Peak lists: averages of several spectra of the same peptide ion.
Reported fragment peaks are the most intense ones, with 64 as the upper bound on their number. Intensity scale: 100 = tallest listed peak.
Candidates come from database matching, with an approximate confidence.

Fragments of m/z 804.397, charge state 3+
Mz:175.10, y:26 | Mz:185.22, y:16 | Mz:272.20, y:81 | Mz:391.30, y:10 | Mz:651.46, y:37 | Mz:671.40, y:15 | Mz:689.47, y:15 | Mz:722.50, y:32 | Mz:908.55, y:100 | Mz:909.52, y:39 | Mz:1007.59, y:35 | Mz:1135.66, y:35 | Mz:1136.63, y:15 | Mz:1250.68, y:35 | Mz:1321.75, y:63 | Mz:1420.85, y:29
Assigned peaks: y1 = 175.10; y2 = 272.20; y5 = 651.46; y6 = 722.50; y8 = 908.55; y8 M+1 = 909.52; y9 = 1007.59; y10 = 1135.66; y10 M+1 = 1136.63; y11 = 1250.68; y12 = 1321.75; y13 = 1420.85
Candidate: WVEYLNWVADQVGEAHLEPR, probability 0.99
Mods: none
Monoisotopic mass: 2410.1706 Da
Matched intensity: 91%
Residues the ladder does not order: W1-W7, G13-E14, H16-E18

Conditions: The biological material was derived from Zea mays. Fragmentation | HCD. The fragment scans are low resolution (about ±0.5 m/z).